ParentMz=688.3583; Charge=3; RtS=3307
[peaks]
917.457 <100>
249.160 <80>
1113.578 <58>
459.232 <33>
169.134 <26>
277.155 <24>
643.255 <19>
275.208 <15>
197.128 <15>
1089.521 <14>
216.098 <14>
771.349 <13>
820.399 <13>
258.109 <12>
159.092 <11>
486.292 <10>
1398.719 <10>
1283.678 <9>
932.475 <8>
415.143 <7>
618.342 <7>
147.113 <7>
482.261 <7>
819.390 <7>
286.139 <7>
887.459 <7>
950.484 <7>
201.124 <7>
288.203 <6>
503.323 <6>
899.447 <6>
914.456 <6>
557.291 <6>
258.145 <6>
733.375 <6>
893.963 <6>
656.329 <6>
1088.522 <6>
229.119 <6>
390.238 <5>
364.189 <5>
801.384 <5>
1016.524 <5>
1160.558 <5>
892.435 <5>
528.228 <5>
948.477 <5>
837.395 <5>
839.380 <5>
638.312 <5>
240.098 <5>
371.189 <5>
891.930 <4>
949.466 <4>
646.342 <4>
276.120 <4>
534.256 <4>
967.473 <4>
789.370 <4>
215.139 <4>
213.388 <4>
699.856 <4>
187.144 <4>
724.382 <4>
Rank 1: YLSSTLN(deam)GLPVPSDDIDKK
How sure: 98%
Could also be: none close
Monoisotopic mass: 2062.0470 Da | Precursor mass error: +2.9 ppm | Bond coverage: 15 of 18 | Precursor neutral mass: 2062.053 Da | Order not shown by the fragments: Y1-L2, S4-L6
Fragment annotation: y1 at 147.113; y2 at 275.208; y3 at 390.238; y4 at 503.323; y5 at 618.342; y6 at 733.375; y7 at 820.399; y8 at 917.457; y8++ at 459.232; y9 at 1016.524; y10 at 1113.578; y10++ at 557.291; y12 at 1283.678; y13 at 1398.719; y13++ at 699.856; y17++ at 893.963; b2 at 277.155; b3 at 364.189; b8 at 837.395; b9 at 950.484; y4-NH3 at 486.292; y8-H2O at 899.447; b5-H2O at 534.256; b8-H2O at 819.390; b9-H2O at 932.475; a2 at 249.160; PV-CO internal at 169.134; TL-CO internal at 187.144; PV internal at 197.128; LS internal at 201.124; TL internal at 215.139; LN(deam) internal at 229.119; SST-H2O internal at 258.109; SST internal at 276.120; LN(deam)G internal at 286.139; PSDD internal at 415.143; PSDDI internal at 528.228; PSDDID internal at 643.255

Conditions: The sample was taken from Maribacter sp. MAR_2009_72. Recorded for this sample: strain: MAR_2009_72 (DSM 29384); material: cells; medium: HaHa_100V with 0.3 g/L casamino acids; treatment: galactose; dose: 2 g/L; time: harvest at OD600 0.25. Proteins were digested with trypsin. Instrument and fragmentation method: Q Exactive HF, HCD.